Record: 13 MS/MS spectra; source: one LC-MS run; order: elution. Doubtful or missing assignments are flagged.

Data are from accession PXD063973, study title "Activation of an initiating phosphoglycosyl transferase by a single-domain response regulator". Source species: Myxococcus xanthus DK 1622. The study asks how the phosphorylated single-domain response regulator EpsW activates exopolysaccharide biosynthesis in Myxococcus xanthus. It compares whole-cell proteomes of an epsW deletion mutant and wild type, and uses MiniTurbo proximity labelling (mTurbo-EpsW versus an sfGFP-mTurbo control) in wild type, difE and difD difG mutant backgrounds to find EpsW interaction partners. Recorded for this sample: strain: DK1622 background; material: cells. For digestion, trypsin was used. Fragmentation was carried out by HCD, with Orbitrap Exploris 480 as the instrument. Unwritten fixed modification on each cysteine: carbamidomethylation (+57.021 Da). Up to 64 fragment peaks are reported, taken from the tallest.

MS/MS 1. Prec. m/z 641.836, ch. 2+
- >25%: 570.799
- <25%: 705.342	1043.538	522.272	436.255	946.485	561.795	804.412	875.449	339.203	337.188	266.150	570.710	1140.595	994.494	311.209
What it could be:
1. AAPPAAVPSSGTEK (0.90)
Chemical formula: C55H91N15O20 | Protein's organism: Myxococcus xanthus | Residues whose order the peaks leave open: P8-K14
Ion assignments: 266.15: int(APP), 337.19: b4, 339.20: int(PAAV), 436.26: int(PPAAV), 522.27: y11²⁺, 561.80: y12-H2O²⁺, 570.80: y12²⁺, 705.34: y7, 804.41: y8, 875.45: y9, 946.49: y10, 1043.54: y11, 1140.60: y12

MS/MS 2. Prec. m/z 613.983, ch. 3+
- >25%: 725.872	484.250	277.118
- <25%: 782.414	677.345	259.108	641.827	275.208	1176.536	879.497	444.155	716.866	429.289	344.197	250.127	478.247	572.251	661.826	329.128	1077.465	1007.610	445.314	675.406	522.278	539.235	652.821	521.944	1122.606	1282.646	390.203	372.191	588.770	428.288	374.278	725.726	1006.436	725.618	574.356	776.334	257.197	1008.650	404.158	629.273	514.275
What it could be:
1. EFIPACDKGFTEAVKK (0.99)
Chemical formula: C83H130N20O25S | Protein's organism: Myxococcus xanthus | Residues whose order the peaks leave open: E1-F2, D7-K8, G9-F10
Ion assignments: 257.20: y2-H2O, 259.11: b2-H2O, 275.21: y2, 277.12: b2, 329.13: int(PAC), 372.19: b3-H2O, 374.28: y3, 390.20: b3, 404.16: int(CDK), 428.29: y4-NH3, 444.16: int(PACD), 445.31: y4, 484.25: y13³⁺, 521.94: y14³⁺, 522.28: y14³⁺ iso1, 572.25: int(PACDK), 574.36: y5, 629.27: int(PACDKG), 641.83: y11²⁺, 675.41: y6, 677.35: y12²⁺, 716.87: y13-H2O²⁺, 725.87: y13²⁺, 782.41: y14²⁺, 879.50: y8, 1122.61: y10, 1282.65: y11

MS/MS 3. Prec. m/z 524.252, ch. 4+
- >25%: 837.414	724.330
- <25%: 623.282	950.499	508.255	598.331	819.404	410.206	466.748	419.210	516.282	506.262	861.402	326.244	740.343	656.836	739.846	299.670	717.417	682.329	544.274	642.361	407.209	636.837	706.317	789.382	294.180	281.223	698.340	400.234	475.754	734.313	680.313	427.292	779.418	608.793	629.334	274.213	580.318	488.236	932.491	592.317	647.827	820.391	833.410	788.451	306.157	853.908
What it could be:
1. MGTVQVDFEGNHHGPLEAR (0.90)
Chemical formula: C89H136N28O29S | Protein's organism: Myxococcus xanthus | Residues whose order the peaks leave open: M1-Q5, G10-N11, G14-R19
Ion assignments: 306.16: y8³⁺, 544.27: y10²⁺, 608.79: y11²⁺, 642.36: y6, 682.33: y12²⁺, 739.85: y13²⁺, 740.34: y13²⁺ iso1, 779.42: y7, 789.38: y14²⁺

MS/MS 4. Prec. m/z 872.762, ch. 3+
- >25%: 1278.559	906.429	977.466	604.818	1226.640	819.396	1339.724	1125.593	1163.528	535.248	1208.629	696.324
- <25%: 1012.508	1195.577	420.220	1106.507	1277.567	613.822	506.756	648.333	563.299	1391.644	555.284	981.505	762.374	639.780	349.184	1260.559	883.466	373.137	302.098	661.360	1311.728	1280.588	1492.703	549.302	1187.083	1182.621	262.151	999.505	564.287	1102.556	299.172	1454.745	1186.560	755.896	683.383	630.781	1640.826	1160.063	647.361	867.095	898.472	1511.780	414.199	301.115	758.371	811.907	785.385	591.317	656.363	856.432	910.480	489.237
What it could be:
1. VQADIRAEELTINGEASGNIDASSR (0.90)
Chemical formula: C106H178N34O43 | Protein's organism: Myxococcus xanthus | Residues whose order the peaks leave open: V1-A3, I5-R6, A7-E8, S24-R25
Ion assignments: 262.15: y2, 299.17: b3, 301.12: int(NGE), 349.18: y3, 414.20: b4, 420.22: y4, 489.24: y10²⁺, 506.76: b9²⁺, 535.25: y5, 563.30: b10²⁺, 604.82: b11-H2O²⁺, 613.82: b11²⁺, 630.78: y13-NH3²⁺, 648.33: y6, 661.36: b12-H2O²⁺, 683.38: b6, 755.90: b14²⁺, 762.37: y7, 811.91: b15-NH3²⁺, 819.40: y8, 867.10: p-NH3³⁺, 883.47: b8, 906.43: y9, 977.47: y10, 1012.51: b9, 1106.51: y11, 1125.59: b10, 1163.53: y12, 1208.63: b11-H2O, 1226.64: b11, 1277.57: y13, 1311.73: a12, 1339.72: b12

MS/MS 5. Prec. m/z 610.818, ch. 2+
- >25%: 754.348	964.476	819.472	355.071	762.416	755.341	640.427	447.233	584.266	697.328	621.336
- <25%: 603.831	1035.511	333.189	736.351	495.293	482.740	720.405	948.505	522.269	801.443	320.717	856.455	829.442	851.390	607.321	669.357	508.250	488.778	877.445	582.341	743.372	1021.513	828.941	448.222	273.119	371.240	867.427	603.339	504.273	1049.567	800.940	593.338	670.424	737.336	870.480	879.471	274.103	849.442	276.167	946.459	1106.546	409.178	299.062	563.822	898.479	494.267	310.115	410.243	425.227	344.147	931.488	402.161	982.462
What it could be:
1. SGQEPFSLTVR (0.60)
2. none of these (0.40)
Ion assignments: 273.12: b3, 402.16: b4, 410.24: y7²⁺, 819.47: y7, 931.49: y8-NH3, 948.51: y8

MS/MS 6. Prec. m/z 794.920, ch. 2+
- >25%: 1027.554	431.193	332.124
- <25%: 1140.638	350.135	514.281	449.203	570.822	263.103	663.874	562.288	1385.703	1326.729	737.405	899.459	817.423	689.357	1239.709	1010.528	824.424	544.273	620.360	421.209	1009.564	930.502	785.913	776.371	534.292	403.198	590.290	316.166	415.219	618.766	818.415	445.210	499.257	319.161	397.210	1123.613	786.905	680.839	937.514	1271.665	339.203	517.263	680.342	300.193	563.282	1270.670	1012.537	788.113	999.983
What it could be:
1. DFSVLPLQVRDDGK (0.99)
Chemical formula: C70H113N19O23 | Protein's organism: Myxococcus xanthus | Residues whose order the peaks leave open: R10-D11, G13-K14
Ion assignments: 263.10: b2, 300.19: int(SVL), 319.16: y3, 332.12: b3-H2O, 339.20: int(PLQ), 350.14: b3, 421.21: a4, 431.19: b4-H2O, 449.20: b4, 514.28: y9²⁺, 534.29: a5, 544.27: b5-H2O, 562.29: b5, 570.82: y10²⁺, 590.29: y5, 620.36: y11²⁺, 663.87: y12²⁺, 689.36: y6, 737.41: y13²⁺, 785.91: p-H2O²⁺, 817.42: y7, 930.50: y8, 1010.53: y9-NH3, 1027.55: y9, 1123.61: y10-NH3, 1140.64: y10, 1239.71: y11, 1270.67: b11, 1271.67: b11 iso1, 1326.73: y12, 1385.70: b12

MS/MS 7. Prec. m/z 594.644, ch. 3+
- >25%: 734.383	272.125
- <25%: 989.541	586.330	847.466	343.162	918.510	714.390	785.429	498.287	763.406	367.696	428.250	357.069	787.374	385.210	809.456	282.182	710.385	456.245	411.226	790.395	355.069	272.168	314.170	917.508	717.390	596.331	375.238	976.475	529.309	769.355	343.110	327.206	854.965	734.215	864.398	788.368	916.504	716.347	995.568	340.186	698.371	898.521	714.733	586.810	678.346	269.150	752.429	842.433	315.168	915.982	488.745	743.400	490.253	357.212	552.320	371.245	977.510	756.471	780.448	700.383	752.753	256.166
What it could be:
1. ECAELLAPLAQGGTPVR (0.90)
Chemical formula: C76H128N22O25S | Protein's organism: Myxococcus xanthus | Residues whose order the peaks leave open: E1-A7, G13-T14, P15-R17
Ion assignments: 343.11: b3-H2O, 371.25: y3, 498.29: y10²⁺, 529.31: y5, 586.33: y6, 714.39: y7, 769.36: b7-H2O, 785.43: y8, 787.37: b7, 898.52: y9, 995.57: y10

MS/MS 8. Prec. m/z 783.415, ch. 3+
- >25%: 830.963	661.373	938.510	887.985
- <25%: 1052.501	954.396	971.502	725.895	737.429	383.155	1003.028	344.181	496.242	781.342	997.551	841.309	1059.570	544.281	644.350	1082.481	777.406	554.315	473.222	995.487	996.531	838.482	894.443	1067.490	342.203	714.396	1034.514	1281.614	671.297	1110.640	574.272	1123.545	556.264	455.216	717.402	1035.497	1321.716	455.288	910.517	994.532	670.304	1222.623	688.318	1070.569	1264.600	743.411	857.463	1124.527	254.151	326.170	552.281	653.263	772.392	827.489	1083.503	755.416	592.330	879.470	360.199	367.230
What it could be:
1. TELETNPIEPPVVMGAPLRER (0.90)
Chemical formula: C102H170N28O33S | Protein's organism: Myxococcus xanthus | Residues whose order the peaks leave open: T1-E2, P7-I8, P10-R21
Ion assignments: 326.17: b3-H2O, 344.18: b3, 455.22: b4-H2O, 473.22: b4, 556.26: b5-H2O, 574.27: b5, 661.37: y12²⁺, 670.30: b6-H2O, 688.32: b6, 725.90: y13²⁺, 777.41: p-H2O³⁺, 830.96: y15²⁺, 879.47: y16-NH3²⁺, 887.99: y16²⁺, 938.51: y17²⁺, 1003.03: y18²⁺, 1059.57: y19²⁺
Likely co-fragmented peptide: LVELLSATPPPTVAR (2+, m/z 782.46): 342.20: b3, 455.29: b4, 737.43: y7, 827.49: b8, 838.48: y8

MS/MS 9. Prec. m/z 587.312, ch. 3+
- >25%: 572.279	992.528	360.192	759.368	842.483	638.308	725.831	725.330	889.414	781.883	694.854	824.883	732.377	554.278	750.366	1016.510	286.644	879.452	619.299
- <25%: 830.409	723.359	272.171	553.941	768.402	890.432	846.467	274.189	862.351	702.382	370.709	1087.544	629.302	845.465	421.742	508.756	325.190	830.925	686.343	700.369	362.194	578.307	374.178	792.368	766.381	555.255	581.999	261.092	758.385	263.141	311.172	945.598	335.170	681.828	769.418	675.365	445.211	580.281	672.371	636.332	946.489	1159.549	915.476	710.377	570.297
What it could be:
1. KAGSNNPVFLLDEIDK (0.90)
Chemical formula: C78H126N20O26 | Residues whose order the peaks leave open: K1-N6, D12-K16
Ion assignments: 286.64: b6²⁺, 311.17: int(NPV), 335.17: b7²⁺, 554.28: b6-H2O, 555.26: b6-NH3, 572.28: b6, 619.30: y5, 700.37: y12-NH3²⁺, 732.38: y6, 768.40: b8, 845.47: y7, 915.48: b9, 992.53: y8

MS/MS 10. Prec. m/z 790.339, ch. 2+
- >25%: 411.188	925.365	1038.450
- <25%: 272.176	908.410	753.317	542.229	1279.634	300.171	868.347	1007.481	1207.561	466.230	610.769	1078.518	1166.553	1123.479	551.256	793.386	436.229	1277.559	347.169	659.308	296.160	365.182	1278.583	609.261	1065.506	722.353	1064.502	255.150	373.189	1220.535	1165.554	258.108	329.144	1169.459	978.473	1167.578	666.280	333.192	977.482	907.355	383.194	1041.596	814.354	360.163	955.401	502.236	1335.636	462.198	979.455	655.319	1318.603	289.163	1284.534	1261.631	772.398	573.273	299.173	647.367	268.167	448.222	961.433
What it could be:
1. (pyro)-QALDMLGDSDDFNR (0.99)
Chemical formula: C65H98N18O26S | Protein's organism: Myxococcus xanthus | Residues whose order the peaks leave open: Q1-L3, N13-R14
Ion assignments: 268.17: a3, 289.16: y2, 296.16: b3, 383.19: a4, 411.19: b4, 436.23: y3, 542.23: b5, 551.26: y4, 655.32: b6, 666.28: y5, 753.32: y6, 868.35: y7, 907.36: y8-H2O, 925.37: y8, 1038.45: y9, 1284.53: y11

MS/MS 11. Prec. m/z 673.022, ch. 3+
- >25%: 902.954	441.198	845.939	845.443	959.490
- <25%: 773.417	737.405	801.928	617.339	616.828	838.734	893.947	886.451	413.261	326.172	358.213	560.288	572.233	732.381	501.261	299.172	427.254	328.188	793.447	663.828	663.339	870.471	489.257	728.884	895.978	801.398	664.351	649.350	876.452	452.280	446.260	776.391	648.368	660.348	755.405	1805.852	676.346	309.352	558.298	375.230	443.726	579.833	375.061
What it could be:
1. VLDSEQLLGWLDRYPGR (0.99)
Chemical formula: C91H141N25O27 | Protein's organism: Myxococcus xanthus | Residues whose order the peaks leave open: Q6-L7, G9-W10, L11-D12, R13-R17
Ion assignments: 328.19: b3, 560.29: y9²⁺, 616.83: y10²⁺, 648.37: y5, 728.88: y12-NH3²⁺, 737.41: y12²⁺, 801.93: y13²⁺, 845.44: y14²⁺, 845.94: y14²⁺ iso1, 876.45: y7, 893.95: y15-H2O²⁺, 902.95: y15²⁺, 959.49: y16²⁺

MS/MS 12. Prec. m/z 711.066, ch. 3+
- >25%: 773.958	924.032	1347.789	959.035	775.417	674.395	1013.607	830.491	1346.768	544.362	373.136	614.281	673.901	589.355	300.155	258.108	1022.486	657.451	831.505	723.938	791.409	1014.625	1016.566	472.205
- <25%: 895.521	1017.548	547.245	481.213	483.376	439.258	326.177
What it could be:
1. VDAGEITVFSVQEVLAAVRK (0.90)
Chemical formula: C95H159N25O30 | Protein's organism: Myxococcus xanthus | Residues whose order the peaks leave open: A3-E5, T7-V8, F9-V11, Q12-V14, A16-K20
Ion assignments: 258.11: int(AGE), 300.16: int(GEI), 373.14: int(DAGE), 472.21: b5, 544.36: y5, 657.45: y6, 673.90: y12²⁺, 773.96: y14²⁺, 830.49: y15²⁺, 959.04: y18²⁺, 1013.61: y9, 1016.57: y19²⁺, 1346.77: y12

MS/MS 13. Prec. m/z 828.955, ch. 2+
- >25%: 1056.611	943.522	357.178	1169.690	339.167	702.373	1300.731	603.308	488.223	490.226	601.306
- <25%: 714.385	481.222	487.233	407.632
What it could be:
1. EVQMLLLQVLEEGR (0.99)
Chemical formula: C72H125N19O23S | Protein's organism: Myxococcus xanthus | Residues whose order the peaks leave open: E1-Q3, L7-Q8, E11-R14
Ion assignments: 339.17: b3-H2O, 357.18: b3, 488.22: b4, 490.23: y4, 601.31: b5, 603.31: y5, 702.37: y6, 714.39: b6, 943.52: y8, 1056.61: y9, 1169.69: y10, 1300.73: y11